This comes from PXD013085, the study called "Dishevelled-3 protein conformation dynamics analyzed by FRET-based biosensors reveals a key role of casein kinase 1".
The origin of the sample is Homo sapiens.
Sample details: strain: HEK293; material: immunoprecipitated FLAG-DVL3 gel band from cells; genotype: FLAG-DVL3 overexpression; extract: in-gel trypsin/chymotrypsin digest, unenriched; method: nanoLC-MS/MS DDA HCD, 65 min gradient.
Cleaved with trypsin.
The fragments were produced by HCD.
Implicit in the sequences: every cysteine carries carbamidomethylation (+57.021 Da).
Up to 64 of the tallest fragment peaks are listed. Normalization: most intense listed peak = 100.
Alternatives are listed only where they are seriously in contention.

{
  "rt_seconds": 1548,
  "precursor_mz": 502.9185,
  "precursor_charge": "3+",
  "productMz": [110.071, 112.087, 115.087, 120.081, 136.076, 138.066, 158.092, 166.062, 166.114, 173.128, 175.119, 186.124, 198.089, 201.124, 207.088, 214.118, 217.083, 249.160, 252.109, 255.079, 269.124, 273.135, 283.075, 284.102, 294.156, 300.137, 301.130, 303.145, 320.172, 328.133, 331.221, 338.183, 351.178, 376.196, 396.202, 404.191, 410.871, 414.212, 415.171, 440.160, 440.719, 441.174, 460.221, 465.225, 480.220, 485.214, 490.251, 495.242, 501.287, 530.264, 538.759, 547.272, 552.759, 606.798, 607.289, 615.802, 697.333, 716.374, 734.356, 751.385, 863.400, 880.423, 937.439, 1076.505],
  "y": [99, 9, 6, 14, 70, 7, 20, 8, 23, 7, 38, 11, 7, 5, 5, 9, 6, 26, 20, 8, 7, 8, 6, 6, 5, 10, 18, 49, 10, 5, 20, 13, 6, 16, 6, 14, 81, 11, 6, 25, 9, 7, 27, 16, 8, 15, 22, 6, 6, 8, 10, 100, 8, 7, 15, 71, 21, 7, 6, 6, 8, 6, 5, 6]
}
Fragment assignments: y1+ at 175.119, y2+ at 331.221, y2++ at 166.114, y6+ at 751.385, y6++ at 376.196, y7+ at 880.423, y7++ at 440.719, y8++ at 490.251, y9++ at 547.272, y10++ at 615.802, y10+++ at 410.871, y11++ at 697.333, y11+++ at 465.225, b3+ at 414.212, y1-NH3+ at 158.092, y4-NH3+ at 530.264, y6-NH3+ at 734.356, y7-NH3+ at 863.400, y9-NH3+ at 1076.505, y9-NH3++ at 538.759, y10-H2O++ at 606.798, y10-NH3++ at 607.289, b3-H2O+ at 396.202, a2+ at 249.160, internal NV-CO at 186.124, internal NV at 214.118, internal TD at 217.083, internal HN at 252.109, internal YH-CO at 273.135, internal YH at 301.130, internal HNV at 351.178, internal YHN at 415.171, internal HNVE at 480.220, H immonium at 110.071, R-NH3 immonium at 112.087, F immonium at 120.081, Y immonium at 136.076
Interpretation: LYHNVEGFTDRR
Probability correct: 99%
Modifications: none; Elemental formula: C66H99N21O20; Monoisotopic mass: 1505.7375 Da; Precursor mass error: -2.6 ppm; Explained intensity: 75%; Backbone bonds with an ion: 8 of 11; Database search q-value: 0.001; From protein: Segment polarity protein dishevelled homolog DVL-3 (DVL3, Q92997); Position in protein: 451-462; Taxon: Homo sapiens